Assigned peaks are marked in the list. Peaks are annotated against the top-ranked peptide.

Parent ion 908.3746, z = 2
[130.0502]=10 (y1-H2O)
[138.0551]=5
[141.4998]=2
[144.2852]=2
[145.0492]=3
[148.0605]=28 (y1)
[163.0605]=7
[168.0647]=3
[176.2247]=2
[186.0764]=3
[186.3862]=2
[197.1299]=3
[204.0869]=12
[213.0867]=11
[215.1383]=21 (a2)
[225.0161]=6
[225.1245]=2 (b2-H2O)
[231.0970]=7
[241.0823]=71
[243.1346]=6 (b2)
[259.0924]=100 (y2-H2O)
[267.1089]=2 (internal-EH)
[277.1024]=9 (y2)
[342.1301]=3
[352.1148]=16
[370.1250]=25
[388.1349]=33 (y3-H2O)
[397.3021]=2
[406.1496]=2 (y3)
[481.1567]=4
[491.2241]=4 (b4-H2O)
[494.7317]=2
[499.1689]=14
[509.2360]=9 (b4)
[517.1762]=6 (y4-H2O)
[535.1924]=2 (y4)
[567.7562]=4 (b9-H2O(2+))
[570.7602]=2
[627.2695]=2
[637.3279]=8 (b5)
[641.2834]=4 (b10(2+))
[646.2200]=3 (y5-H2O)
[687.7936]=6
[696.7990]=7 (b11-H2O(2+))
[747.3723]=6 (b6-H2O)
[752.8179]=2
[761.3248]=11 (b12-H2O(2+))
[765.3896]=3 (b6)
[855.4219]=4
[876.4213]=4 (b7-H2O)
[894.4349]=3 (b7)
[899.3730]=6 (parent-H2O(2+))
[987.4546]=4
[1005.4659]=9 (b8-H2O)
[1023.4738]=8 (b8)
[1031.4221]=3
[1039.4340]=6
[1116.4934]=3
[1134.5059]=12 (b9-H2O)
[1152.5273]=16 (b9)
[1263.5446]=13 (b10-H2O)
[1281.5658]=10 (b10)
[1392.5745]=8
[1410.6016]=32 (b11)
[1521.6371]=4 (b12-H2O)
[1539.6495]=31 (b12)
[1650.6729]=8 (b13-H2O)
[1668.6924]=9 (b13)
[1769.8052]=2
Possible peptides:
1. ELEHKQEEEEEEEE (confidence 0.99)
Molecular formula: C73H110N18O36
Calculated monoisotopic mass: 1814.7330 Da
Explained intensity: 64%
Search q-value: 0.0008
Source protein: Chromogranin-A (Chga, P26339)
Location: 334-347
Observed mass: 1814.735 Da
Specificity: one end was not made by the enzyme
Residues the ladder does not order: E1-L2, E3-H4

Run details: Species of origin: Mus musculus. Sample conditions: strain: NOD; material: pancreatic islets. The digestion used trypsin. Spectra from timsTOF. These are deconvoluted peaks, so an ion of higher charge, the precursor included, can appear at its 1+ m/z.